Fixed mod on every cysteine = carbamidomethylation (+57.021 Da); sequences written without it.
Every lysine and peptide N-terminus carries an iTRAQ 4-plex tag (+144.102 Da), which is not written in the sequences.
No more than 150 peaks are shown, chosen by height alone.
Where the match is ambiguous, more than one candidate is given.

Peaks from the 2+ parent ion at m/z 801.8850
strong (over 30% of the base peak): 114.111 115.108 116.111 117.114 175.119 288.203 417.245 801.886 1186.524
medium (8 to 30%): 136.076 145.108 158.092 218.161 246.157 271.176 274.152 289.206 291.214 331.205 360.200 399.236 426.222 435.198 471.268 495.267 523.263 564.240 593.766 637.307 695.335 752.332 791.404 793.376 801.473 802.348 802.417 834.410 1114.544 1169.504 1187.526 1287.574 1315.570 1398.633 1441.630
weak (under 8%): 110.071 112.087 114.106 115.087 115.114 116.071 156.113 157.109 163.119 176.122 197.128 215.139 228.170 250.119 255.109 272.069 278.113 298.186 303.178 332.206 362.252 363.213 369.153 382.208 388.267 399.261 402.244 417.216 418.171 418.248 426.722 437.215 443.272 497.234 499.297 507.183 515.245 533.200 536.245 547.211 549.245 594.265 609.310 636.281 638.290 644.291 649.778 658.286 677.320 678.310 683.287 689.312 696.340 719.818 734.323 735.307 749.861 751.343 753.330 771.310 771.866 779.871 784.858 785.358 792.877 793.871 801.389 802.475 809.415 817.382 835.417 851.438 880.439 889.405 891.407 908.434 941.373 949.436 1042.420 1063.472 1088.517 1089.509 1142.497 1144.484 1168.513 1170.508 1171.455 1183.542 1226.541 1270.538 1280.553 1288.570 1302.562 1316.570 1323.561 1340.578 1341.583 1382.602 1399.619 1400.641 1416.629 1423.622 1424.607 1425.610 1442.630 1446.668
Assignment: TNYNDRYDEIR (99%)
Chemical formula: C65[13C]3H103N20[15N]O24 | Monoisotopic mass: 1601.7556 Da | Cleavages seen: 9 of 10 | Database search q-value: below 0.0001 | Protein match: Large ribosomal subunit protein eL8 (Rpl7a, P12970) | Residues: 224-234 | Protein's organism: Mus musculus | Order not fixed by the main ion series: Y7-D8
Annotation: y1 = 175.119, y2 = 288.203, y3 = 417.245, y5 = 695.335, y6 = 851.438, y6^2 = 426.222, b1 = 246.157, b2 = 360.200, b3 = 523.263, b4 = 637.307, b5 = 752.332, b6 = 908.434, b8 = 1186.524, b8^2 = 593.766, b9 = 1315.570, b9^2 = 658.286, y1-H2O = 157.109, y1-NH3 = 158.092, y2-NH3 = 271.176, y3-H2O = 399.236, y4-NH3 = 515.245, y5-H2O = 677.320, y5-NH3 = 678.310, y6-NH3 = 834.410, y6-H2O^2 = 417.216, y7-NH3 = 949.436, y8-NH3 = 1063.472, y9-NH3 = 1226.541, y10-NH3 = 1340.578, b5-H2O = 734.323, b5-NH3 = 735.307, b6-NH3 = 891.407, b8-H2O = 1168.513, b8-NH3 = 1169.504, b9-NH3^2 = 649.778, a1 = 218.161, a3 = 495.267, a4 = 609.310, a6 = 880.439, a9 = 1287.574, p-H2O^2 = 792.877, p-NH3^2 = 793.376, p^2 = 801.886, internal NY-CO = 250.119, internal NY = 278.113, internal DRY = 435.198, internal NYND = 507.183, internal YNDR = 549.245, internal RYDE = 564.240, imm R-NH3 = 112.087, imm Y = 136.076, cleaved tag = 145.108, reporter ion = 114.106, reporter ion = 114.111, reporter ion = 115.108, reporter ion = 115.114, reporter ion = 116.111, reporter ion = 117.114, y1 iso1 = 176.122, y2 iso1 = 289.206, y3 iso1 = 418.248, y6^2 iso1 = 426.722, b8^2 iso1 = 594.265, y5 iso1 = 696.340, b5 iso1 = 753.330, p-NH3^2 iso1 = 793.871, y6-NH3 iso1 = 835.417, b8-NH3 iso1 = 1170.508, b8 iso1 = 1187.526, a9 iso1 = 1288.570, b9 iso1 = 1316.570, y10-NH3 iso1 = 1341.583

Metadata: The sample under study is from Mus musculus. Conditions of this sample: material: sperm; itraq mix: Cmtm4 knockout and wild type. Protein digestion was performed with trypsin. Instrument for these spectra: Q Exactive.